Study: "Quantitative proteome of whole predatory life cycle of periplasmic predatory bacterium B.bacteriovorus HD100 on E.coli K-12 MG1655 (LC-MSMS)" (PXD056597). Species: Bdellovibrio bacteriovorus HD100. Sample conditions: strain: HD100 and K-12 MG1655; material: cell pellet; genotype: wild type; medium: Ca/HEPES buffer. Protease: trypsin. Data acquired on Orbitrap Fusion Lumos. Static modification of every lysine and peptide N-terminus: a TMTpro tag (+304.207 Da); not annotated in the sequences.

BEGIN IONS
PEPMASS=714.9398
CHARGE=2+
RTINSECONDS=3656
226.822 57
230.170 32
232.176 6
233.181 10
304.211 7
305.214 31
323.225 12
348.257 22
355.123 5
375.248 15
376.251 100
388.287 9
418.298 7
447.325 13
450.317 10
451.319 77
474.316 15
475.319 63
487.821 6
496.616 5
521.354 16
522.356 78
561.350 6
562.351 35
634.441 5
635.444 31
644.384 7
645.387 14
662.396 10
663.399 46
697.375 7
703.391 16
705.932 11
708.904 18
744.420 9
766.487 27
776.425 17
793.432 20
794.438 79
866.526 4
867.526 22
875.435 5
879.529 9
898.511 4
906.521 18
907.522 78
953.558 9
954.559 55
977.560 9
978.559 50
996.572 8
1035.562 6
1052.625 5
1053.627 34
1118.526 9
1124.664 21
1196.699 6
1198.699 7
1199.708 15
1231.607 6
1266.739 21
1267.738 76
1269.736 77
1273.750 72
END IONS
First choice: AVSTMIAK
How sure: almost certain, 99%
Other candidates: n/a
Formula: C51[13C]14H115N11[15N]4O17S
Calculated mass: 1427.8667 Da
Mass error: -1.2 ppm
Explained intensity: 56%
Backbone bonds with an ion: 7 of 7
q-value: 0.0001
From protein: AMP nucleosidase (amn, Q6MNL5)
Location: 139-146
Taxon: Bdellovibrio bacteriovorus
Order not fixed by the main ion series: none
Annotated peaks:
- 376.251: b1+
- 794.438: b5+
- 522.356: y2+
- 907.522: b6+
- 451.319: y1+
- 475.319: b2+
- 954.559: y6+
- 978.559: b7+
- 663.399: b4+
- 562.351: b3+
- 1053.627: y7+
- 635.444: y3+
- 305.214: tag ion
- 766.487: y4+
- 348.257: a1+
- 867.526: y5+
- 776.425: b5-H2O+
- 645.387: b4-H2O+
- 447.325: a2+
- 705.932: precursor-H2O++
- 879.529: a6+